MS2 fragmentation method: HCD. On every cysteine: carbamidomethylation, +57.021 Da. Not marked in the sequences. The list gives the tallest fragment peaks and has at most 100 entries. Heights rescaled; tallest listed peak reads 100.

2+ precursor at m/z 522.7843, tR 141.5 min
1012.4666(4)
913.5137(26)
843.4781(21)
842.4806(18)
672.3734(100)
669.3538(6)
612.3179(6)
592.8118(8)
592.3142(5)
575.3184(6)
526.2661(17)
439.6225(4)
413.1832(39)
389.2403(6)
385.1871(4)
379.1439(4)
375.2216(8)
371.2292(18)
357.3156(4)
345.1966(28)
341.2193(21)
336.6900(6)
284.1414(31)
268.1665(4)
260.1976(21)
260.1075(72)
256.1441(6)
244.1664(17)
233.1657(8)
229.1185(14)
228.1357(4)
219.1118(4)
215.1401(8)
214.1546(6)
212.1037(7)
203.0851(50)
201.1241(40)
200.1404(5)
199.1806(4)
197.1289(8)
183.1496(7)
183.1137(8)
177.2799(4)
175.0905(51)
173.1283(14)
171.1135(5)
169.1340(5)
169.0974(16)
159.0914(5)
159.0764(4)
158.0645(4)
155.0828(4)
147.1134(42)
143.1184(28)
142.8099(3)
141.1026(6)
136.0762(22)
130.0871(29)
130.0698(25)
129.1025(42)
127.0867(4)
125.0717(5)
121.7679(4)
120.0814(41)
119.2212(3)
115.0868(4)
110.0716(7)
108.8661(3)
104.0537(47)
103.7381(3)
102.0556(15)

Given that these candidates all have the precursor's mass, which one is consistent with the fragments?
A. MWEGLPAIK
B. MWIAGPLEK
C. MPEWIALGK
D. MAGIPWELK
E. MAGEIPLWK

Answer: D (MAGIPWELK). b and y ions matched to peaks: 3 for A, 3 for B, 2 for C, 10 for D and 5 for E.

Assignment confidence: confident
Annotated peaks: {"y1": 147.1134, "y2": 260.1976, "y3": 389.2403, "y4": 575.3184, "y5": 672.3734, "y5^2": 336.6900, "y7": 842.4806, "y8": 913.5137, "b2": 203.0851, "b3": 260.1075, "y1-H2O": 129.1025, "y1-NH3": 130.0871, "y3-H2O": 371.2292, "a2": 175.0905, "int GI-CO": 143.1184, "int GI": 171.1135, "int PW-CO": 256.1441, "int GIP": 268.1665, "int PW": 284.1414, "int PWE": 413.1832, "int IPWE": 526.2661, "E immonium": 102.0556, "M immonium": 104.0537, "W immonium": 159.0914}